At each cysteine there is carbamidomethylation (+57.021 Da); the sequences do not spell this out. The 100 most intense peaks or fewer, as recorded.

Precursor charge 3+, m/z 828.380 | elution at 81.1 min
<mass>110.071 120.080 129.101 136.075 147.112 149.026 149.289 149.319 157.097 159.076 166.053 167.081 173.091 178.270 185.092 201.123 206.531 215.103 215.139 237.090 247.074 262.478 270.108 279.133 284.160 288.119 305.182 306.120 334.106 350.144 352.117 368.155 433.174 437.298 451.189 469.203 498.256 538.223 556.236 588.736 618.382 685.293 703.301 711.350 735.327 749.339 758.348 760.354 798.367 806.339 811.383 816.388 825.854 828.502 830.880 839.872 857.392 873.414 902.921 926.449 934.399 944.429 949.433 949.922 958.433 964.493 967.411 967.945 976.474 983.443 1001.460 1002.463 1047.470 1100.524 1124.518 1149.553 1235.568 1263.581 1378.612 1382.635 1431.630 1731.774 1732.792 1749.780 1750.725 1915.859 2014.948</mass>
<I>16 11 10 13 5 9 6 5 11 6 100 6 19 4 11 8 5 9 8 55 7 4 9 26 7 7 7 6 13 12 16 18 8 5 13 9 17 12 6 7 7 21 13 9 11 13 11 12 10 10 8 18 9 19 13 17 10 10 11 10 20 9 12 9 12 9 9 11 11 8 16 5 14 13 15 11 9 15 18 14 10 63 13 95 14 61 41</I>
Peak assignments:
mz,ion
166.053,y1 +M[+15.9949]
237.090,y2 +A
352.117,y3 +D
451.189,y4 +V
2014.948,y19
368.155,b3 +ETH
469.203,b4 +T
556.236,b5 +S
703.301,b6 +F
816.388,b7 +L
873.414,b8 +G
944.429,b9 +A
1001.460,b10 +G
1100.524,b11 +V
1263.581,b12 +Y
1378.612,b13 +D
758.348,b14++ +H
839.872,b15++ +Y
1749.780,b16 +A
173.091,y2-CH4SO
288.119,y3-CH4SO
334.106,y3-H2O
433.174,y4-H2O
350.144,b3-H2O
538.223,b5-H2O
685.293,b6-H2O
798.367,b7-H2O
926.449,b9-H2O
983.443,b10-H2O
749.339,b14-H2O++
830.880,b15-H2O++
1731.774,b16-H2O
1915.859,b18-H2O
958.433,b18-H2O++
129.101,GV-CO internal
157.097,GV internal
167.081,PS-H2O internal
185.092,PS internal
215.103,VD internal
284.160,PSV internal
498.256,PSVVD internal
110.071,imm(H)
120.080,imm(F)
136.075,imm(Y)
1002.463,b10 isotope
1732.792,b16-H2O isotope
Shortlist:
1. ETHTSFLGAGVYDHYAPSVVDAM[+15.9949] [99%]
Mods: oxidation on M23 | Elemental formula: C110H159N27O37S | Monoisotopic mass: 2482.1111 Da | Backbone bonds with an ion: 18 of 22 | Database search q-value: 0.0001 | Protein's organism: Staphylococcus aureus | Observed mass: 2482.118 Da | Order not shown by the fragments: E1-H3, P17-V19

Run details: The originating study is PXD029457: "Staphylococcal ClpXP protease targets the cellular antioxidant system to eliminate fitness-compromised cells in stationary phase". Species of origin: Staphylococcus aureus. Proteolysis was carried out with trypsin. Instrument = Orbitrap Fusion Lumos.